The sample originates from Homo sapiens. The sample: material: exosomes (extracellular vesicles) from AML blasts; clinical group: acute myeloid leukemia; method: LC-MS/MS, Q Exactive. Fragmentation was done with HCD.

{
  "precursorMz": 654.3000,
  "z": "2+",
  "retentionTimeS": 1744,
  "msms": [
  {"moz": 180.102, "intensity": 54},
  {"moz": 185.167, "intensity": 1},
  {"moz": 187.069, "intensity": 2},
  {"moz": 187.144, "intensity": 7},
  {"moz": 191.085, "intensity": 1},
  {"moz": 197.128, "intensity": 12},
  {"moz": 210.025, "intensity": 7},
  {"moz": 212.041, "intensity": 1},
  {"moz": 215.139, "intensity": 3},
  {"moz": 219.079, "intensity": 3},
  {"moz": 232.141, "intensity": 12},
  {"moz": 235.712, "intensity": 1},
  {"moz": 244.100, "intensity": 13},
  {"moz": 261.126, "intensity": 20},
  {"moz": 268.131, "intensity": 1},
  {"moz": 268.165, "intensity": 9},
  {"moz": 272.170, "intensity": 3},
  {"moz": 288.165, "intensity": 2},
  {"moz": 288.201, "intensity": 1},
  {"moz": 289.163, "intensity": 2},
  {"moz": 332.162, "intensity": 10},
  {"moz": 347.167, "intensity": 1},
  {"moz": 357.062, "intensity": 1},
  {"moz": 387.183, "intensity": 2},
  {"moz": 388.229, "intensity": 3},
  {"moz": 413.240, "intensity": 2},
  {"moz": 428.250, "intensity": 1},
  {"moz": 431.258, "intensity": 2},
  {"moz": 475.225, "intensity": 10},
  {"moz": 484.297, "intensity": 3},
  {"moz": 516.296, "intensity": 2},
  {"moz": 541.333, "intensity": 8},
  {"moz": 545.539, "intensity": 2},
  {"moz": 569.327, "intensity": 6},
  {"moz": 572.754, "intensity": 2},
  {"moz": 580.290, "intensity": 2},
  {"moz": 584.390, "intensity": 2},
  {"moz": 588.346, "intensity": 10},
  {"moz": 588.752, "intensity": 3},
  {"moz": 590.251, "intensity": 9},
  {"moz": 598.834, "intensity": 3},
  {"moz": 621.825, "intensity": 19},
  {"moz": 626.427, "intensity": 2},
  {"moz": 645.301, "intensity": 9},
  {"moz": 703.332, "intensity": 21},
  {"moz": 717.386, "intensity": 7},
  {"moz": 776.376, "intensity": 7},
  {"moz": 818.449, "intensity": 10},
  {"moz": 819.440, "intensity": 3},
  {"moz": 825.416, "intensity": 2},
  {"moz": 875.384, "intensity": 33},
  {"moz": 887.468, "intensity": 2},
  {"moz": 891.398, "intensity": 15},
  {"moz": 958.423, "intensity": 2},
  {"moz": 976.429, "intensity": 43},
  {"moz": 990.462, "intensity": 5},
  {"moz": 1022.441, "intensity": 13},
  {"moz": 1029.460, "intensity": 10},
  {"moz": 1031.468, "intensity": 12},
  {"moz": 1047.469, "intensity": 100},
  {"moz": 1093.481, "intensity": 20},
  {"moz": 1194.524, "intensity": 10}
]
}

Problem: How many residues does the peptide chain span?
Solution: It has 12 residues.

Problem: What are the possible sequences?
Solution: LM[+15.9949]ATGDLDQDGR
Match confidence: 99%

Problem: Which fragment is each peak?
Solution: int(M[+15.9949]A-CO) (191.085), b2-CH4SO (197.128), int(M[+15.9949]A) (219.079), y2 (232.141), b2 (261.126), b3-CH4SO (268.165), b3 (332.162), y3 (347.167), int(TGDL) (387.183), y4 (475.225), y11-H2O++ (588.752), y5 (590.251), y6 (703.332), y8 (875.384), y9-H2O (958.423), y9 (976.429), y10-H2O (1029.460), y10 (1047.469)

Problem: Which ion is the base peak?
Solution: The peak at m/z 1047.469 is y10: the last 10 residues (ATGDLDQDGR), charge 1+.

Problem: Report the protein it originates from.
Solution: Plastin-2 (LCP1, P13796), residues 57 to 68.